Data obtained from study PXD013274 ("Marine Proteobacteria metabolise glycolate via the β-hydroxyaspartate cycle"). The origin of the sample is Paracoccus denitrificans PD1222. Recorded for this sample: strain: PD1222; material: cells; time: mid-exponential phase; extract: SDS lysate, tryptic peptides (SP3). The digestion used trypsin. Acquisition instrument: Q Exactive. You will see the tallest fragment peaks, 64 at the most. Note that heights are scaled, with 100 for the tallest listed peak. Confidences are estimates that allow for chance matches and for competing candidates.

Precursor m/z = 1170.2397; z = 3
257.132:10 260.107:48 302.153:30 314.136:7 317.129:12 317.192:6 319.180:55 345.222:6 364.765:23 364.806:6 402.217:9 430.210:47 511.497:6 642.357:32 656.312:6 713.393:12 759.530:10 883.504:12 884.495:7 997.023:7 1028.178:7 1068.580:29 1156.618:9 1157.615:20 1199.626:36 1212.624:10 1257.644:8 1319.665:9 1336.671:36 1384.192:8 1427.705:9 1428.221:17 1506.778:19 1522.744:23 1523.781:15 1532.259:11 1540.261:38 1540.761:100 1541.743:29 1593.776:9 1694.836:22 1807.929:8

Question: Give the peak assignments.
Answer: 317.192 is y3, 642.357 is y6, 713.393 is y7, 883.504 is y9, 1068.580 is y11, 1199.626 is y12, 1336.671 is y13, 1522.744 is y14, 1593.776 is y15, 1694.836 is y16, 1807.929 is y17, 1319.665 is y25^2+, 1540.261 is y29^2+, 302.153 is b3, 430.210 is b4, 656.312 is b6, 1532.259 is b29^2+, 402.217 is a4, 260.107 is int. MQ, 314.136 is int. PES, 317.129 is int. GMQ, 1540.761 is y29^2+ M+1

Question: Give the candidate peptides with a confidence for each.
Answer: {"LGMQPESQTDTETVALLTAWHMGQGLAPVEAAR": "99%"}

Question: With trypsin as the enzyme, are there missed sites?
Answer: It has none.

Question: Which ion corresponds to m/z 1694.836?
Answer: m/z: 1694.836 | Ion: y16 | Description: the last 16 residues (TAWHMGQGLAPVEAAR), charge 1+

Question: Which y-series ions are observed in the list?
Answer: y3, y6, y7, y9, y11, y12, y13, y14, y15, y16, y17, y25 and y29.